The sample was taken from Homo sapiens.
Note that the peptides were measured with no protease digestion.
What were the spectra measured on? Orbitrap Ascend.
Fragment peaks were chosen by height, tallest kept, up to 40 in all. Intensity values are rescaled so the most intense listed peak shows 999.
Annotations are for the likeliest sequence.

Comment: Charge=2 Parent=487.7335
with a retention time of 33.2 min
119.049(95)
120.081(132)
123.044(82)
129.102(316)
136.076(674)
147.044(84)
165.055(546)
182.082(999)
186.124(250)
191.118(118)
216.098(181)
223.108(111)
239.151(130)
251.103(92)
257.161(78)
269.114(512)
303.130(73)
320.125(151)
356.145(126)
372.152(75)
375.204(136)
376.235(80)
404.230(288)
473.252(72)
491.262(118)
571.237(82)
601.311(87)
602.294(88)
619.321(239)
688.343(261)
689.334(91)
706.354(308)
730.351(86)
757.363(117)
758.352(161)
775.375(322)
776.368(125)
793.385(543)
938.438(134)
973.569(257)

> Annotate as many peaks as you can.
182.082 -> y1, 269.114 -> y2, 356.145 -> y3, 571.237 -> y5, 186.124 -> b2, 257.161 -> b3, 404.230 -> b4, 491.262 -> b5, 619.321 -> b6, 706.354 -> b7, 793.385 -> b8, 251.103 -> y2-H2O, 239.151 -> b3-H2O, 473.252 -> b5-H2O, 601.311 -> b6-H2O, 602.294 -> b6-NH3, 688.343 -> b7-H2O, 775.375 -> b8-H2O, 376.235 -> a4, 216.098 -> SQ internal, 303.130 -> SQS internal, 120.081 -> imm. F, 136.076 -> imm. Y

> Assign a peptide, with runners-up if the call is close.
#1 GKAFSQSSY	firm

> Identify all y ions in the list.
y1, y2, y3 and y5.

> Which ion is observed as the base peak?
Identity of m/z 182.082: y1 - the last residue (Y), charge 1+.

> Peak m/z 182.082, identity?
m/z 182.082 is y1: the last residue (Y), charge 1+.

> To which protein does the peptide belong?
Zinc finger protein 397 (ZNF397, Q8NF99), residues 375 to 383; number of other genes with the same peptide: 2.